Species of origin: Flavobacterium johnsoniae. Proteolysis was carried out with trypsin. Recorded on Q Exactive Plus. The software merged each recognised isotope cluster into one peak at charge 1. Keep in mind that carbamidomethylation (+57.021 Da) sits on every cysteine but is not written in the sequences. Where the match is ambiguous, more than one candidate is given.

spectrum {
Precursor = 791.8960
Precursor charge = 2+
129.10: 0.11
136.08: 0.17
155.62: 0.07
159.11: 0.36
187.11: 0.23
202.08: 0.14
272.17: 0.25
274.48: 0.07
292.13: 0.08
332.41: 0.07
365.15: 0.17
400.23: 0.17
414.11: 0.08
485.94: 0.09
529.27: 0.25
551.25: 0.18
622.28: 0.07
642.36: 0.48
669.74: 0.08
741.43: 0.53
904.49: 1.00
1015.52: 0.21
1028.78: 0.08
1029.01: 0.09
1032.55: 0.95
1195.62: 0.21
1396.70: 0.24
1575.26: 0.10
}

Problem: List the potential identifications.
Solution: SVSNYQYVIEQPR
Conf.: secure

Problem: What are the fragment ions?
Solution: 136.08: immonium Y; 159.11: a2; 187.11: b2; 202.08: int. SN; 272.17: y2; 292.13: int. YQ; 365.15: int. SNY; 400.23: y3; 529.27: y4; 551.25: b5; 642.36: y5; 741.43: y6; 904.49: y7; 1015.52: y8-NH3; 1032.55: y8; 1195.62: y9

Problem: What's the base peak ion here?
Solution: The peak at m/z 904.49 is y7: the last 7 residues (YVIEQPR), charge 1+.

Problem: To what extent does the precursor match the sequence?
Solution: Against the calculated m/z of 791.8966, the error is -0.8 ppm.

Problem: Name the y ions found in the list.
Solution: y2, y3, y4, y5, y6, y7, y8 and y9.